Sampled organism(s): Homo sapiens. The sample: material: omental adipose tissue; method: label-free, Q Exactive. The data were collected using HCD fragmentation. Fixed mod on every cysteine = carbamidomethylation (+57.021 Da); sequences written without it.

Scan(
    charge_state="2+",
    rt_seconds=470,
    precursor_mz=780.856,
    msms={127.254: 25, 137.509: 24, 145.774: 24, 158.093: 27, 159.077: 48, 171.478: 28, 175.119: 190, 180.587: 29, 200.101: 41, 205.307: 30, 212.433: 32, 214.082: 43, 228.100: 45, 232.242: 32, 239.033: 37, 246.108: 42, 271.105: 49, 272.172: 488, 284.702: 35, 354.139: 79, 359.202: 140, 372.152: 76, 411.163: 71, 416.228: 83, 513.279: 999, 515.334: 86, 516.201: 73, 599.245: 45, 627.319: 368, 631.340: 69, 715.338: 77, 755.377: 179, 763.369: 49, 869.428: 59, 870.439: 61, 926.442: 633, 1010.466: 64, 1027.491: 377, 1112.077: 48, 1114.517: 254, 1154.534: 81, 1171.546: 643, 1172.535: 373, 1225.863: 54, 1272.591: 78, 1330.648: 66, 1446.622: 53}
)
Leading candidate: GSSGTGSTGNQNPGSPR (prob. 99%)
Elemental formula: C59H97N23O27; Calculated monoisotopic mass: 1559.6924 Da; Bond coverage: 13 of 16; Source protein: Fibrinogen alpha chain (FGA, P02671); Position in protein: 337-353; Taxon: Homo sapiens; Precursor neutral mass: 1559.697 Da; Residues the ladder does not order: G1-G4
Fragment annotation:
158.093 → y(1)-17
159.077 → internal-GT
175.119 → y(1)
214.082 → b(3)-18
228.100 → internal-SGT-18
246.108 → internal-SGT
271.105 → b(4)-18
272.172 → y(2)
359.202 → y(3)
372.152 → b(5)-18
416.228 → y(4)
513.279 → y(5)
516.201 → b(7)-18
627.319 → y(6)
755.377 → y(7)
869.428 → y(8)
870.439 → y(8) isotope
926.442 → y(9)
1010.466 → y(10)-17
1027.491 → y(10)
1114.517 → y(11)
1154.534 → y(12)-17
1171.546 → y(12)
1272.591 → y(13)